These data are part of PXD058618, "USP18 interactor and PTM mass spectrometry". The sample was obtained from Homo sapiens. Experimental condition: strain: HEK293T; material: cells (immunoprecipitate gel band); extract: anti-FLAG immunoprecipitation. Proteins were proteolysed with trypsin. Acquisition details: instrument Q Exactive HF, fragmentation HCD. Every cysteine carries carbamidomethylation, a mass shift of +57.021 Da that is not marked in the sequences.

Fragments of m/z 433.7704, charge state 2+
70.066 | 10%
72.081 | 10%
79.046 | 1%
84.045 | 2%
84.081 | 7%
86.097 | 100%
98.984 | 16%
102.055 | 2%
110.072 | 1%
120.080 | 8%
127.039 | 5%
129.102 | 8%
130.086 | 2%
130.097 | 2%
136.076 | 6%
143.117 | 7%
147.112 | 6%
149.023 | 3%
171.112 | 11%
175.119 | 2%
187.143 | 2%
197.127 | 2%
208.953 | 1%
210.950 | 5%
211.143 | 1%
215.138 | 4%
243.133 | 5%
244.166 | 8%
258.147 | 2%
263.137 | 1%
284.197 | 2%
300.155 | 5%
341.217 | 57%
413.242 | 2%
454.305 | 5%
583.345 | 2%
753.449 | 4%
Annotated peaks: 147.112: y1; 244.166: y2; 341.217: y3; 454.305: y4; 583.345: y5; 753.449: y7; 171.112: b2; 284.197: b3; 413.242: b4; 129.102: y1-H2O; 130.086: y1-NH3; 143.117: a2; 211.143: IP internal; 215.138: LE-CO internal; 243.133: LE internal; 300.155: GLE internal; 70.066: P immonium; 84.045: E-H2O immonium; 84.081: K-NH3 immonium; 86.097: L/I immonium; 102.055: E immonium
Candidate sequences: {"LGLEIPPK": 0.99}
Elemental formula: C41H71N9O11 | Theoretical neutral mass: 865.5273 Da | Precursor mass error: -1.2 ppm | Intensity explained: 79% | Bond coverage: 7 of 7 | Source protein: Phosphatidylserine decarboxylase proenzyme, mitochondrial (PISD, Q9UG56)